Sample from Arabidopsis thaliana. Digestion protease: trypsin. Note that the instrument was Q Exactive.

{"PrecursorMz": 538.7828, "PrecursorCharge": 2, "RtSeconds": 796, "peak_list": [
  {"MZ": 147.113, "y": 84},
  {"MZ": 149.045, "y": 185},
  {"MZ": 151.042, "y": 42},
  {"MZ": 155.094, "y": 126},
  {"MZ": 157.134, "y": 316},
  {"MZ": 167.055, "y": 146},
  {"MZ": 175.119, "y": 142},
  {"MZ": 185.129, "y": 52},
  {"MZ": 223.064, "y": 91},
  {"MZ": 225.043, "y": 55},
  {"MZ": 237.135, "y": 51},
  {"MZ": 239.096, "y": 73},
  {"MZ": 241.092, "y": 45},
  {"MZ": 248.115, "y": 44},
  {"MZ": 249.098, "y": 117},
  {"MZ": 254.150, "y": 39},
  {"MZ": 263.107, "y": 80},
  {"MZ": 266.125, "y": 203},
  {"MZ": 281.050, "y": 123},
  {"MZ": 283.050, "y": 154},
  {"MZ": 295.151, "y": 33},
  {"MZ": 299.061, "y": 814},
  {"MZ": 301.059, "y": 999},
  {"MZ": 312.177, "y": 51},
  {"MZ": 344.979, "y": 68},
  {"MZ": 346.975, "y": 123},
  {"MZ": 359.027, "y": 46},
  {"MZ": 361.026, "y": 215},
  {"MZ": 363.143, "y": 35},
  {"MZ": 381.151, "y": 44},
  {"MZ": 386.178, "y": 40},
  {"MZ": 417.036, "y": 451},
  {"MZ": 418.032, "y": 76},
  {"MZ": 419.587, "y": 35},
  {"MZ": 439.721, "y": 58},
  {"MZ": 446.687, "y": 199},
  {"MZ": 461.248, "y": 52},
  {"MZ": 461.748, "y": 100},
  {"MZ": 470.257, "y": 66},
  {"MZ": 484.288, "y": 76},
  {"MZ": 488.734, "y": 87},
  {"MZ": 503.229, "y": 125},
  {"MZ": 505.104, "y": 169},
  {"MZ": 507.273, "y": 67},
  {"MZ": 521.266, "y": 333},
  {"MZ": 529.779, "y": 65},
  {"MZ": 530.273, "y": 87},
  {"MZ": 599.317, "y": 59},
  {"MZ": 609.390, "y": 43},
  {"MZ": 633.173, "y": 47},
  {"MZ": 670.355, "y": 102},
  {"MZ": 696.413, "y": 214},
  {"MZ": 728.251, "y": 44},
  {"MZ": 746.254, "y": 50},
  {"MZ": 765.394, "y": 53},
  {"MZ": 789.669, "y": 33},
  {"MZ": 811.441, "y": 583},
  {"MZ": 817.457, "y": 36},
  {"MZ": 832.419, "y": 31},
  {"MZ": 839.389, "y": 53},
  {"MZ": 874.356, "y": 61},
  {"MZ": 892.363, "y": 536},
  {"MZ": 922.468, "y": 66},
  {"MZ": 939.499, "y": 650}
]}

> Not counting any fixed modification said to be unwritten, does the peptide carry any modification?
Negative.

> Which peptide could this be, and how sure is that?
HQDSALIHR, probability 0.99

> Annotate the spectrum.
* 175.119 = y1+
* 248.115 = b2-H2O+
* 249.098 = b2-NH3+
* 266.125 = b2+
* 295.151 = y2-NH3+
* 312.177 = y2+
* 363.143 = b3-H2O+
* 381.151 = b3+
* 461.248 = y8-H2O++
* 470.257 = y8++
* 529.779 = precursor-H2O++
* 530.273 = precursor-NH3++
* 696.413 = y6+
* 765.394 = b7+
* 811.441 = y7+
* 922.468 = y8-NH3+
* 939.499 = y8+

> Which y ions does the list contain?
y1, y2, y6, y7 and y8.

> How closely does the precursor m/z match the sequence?
By calculation the m/z is 538.7834, which means an error of -1.2 ppm.